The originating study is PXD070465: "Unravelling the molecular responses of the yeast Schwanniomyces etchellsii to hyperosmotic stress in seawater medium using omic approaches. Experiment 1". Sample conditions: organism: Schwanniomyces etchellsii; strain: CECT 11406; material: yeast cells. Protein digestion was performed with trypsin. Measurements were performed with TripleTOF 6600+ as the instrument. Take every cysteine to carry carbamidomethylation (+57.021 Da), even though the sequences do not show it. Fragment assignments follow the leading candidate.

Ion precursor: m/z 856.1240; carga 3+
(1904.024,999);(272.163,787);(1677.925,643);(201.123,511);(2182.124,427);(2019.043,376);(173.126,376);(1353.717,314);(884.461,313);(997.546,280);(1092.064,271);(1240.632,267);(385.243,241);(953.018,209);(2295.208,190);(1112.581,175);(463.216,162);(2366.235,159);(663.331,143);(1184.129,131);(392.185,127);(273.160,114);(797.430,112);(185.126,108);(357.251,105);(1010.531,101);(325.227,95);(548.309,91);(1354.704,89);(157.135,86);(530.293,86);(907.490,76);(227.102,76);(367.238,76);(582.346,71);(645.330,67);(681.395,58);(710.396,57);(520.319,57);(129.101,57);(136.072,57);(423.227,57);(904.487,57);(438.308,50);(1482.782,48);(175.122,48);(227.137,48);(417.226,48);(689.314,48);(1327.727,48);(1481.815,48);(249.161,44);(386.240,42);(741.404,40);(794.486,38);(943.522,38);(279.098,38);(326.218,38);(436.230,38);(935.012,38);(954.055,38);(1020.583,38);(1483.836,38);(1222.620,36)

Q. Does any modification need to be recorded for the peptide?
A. No, there is none to report.

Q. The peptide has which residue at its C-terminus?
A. Arginine (R).

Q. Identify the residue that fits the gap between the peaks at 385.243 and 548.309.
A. gap=163.066; residue=tyrosine (Y); residue mass=163.063

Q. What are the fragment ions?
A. 175.12 = y1, 582.35 = y4, 710.40 = y5, 797.43 = y6, 884.46 = y7, 997.55 = y8, 1112.58 = y9, 1240.63 = y10, 1353.72 = y11, 1481.82 = y12, 741.40 = y12^2, 1677.93 = y14, 1904.02 = y16, 2019.04 = y17, 2182.12 = y18, 2295.21 = y19, 2366.24 = y20, 201.12 = b2, 272.16 = b3, 385.24 = b4, 548.31 = b5, 663.33 = b6, 1222.62 = y10-H2O, 943.52 = y16-H2O^2, 367.24 = b4-H2O, 530.29 = b5-H2O, 645.33 = b6-H2O, 173.13 = a2, 357.25 = a4, 185.13 = internal LA, 227.10 = internal PE, 279.10 = internal YD, 392.19 = internal LYD, 423.23 = internal PEPV, 438.31 = internal PVKI, 463.22 = internal ALYD, 681.40 = internal PVKIQD

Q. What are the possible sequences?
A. SLALYDPEPVKIQDLSSQFFLR - confident

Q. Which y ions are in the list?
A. y1, y4, y5, y6, y7, y8, y9, y10, y11, y12, y14, y16, y17, y18, y19 and y20.